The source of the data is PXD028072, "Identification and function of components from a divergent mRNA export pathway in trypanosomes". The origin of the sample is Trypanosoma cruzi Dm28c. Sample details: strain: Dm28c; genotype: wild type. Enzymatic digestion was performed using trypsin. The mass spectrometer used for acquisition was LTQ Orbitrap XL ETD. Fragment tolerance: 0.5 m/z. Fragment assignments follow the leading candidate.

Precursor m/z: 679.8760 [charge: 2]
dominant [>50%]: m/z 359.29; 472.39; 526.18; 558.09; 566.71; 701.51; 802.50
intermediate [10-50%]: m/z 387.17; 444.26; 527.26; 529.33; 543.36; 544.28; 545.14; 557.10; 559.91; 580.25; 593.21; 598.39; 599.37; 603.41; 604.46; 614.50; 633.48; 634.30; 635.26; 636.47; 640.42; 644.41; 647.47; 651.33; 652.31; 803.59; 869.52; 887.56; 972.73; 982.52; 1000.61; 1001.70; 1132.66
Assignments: 359.29 y3 or a3, 802.50 y8, 566.71 y11++, 701.51 y7, 472.39 y4, 644.41 y6, 1000.61 b10, 972.73 y10, 387.17 b3, 444.26 b4, 640.42 b6-H2O, 543.36 y5, 803.59 y8 M+1, 614.50 y12-H2O++, 887.56 b9, 1001.70 b10 M+1, 869.52 b9-H2O, 1132.66 y11, 529.33 a5
Interpretation: ILC(+57.02)GLTGTALPSR
Chance of being right: 99%
Molecular formula: C58H103N17O18S | Calculated mass: 1357.7388 Da | Mass error: -1.0 ppm | Matched intensity: 53% | Protein: ABC transporter (TCDM_08166, V5D8T8) | Protein's organism: Trypanosoma cruzi